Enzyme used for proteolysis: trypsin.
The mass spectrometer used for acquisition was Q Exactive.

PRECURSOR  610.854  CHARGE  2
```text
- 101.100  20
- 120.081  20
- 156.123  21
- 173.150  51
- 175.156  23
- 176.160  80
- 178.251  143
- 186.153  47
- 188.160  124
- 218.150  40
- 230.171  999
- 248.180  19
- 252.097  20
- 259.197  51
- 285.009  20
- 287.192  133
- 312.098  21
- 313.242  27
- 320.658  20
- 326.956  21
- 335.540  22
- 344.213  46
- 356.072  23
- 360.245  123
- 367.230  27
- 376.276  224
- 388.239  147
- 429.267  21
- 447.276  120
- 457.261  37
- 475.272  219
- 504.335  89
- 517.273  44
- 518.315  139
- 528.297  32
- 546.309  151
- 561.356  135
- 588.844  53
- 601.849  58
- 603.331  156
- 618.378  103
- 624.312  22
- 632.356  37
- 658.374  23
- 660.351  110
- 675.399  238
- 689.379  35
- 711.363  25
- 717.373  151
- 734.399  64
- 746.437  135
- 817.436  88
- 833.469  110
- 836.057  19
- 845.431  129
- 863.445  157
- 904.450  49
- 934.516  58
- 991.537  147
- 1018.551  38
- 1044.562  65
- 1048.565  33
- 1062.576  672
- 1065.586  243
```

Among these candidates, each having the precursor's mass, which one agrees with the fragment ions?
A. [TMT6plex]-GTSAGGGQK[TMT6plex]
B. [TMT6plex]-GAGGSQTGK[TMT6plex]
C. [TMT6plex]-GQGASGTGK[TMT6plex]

The answer is A. Matching b and y ions: 16 for A, 4 for B and 4 for C.

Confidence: secure, 99%
Ions assigned: 376.28: y1; 504.34: y2; 561.36: y3; 618.38: y4; 675.40: y5; 746.44: y6; 833.47: y7; 934.52: y8; 287.19: b1; 388.24: b2; 475.27: b3; 546.31: b4; 603.33: b5; 660.35: b6; 717.37: b7; 845.43: b8; 658.37: y5-NH3; 457.26: b3-H2O; 528.30: b4-H2O; 259.20: a1; 360.25: a2; 447.28: a3; 518.32: a4; 632.36: a6; 689.38: a7; 817.44: a8; 601.85: parent-H2O++; 230.17: intact tag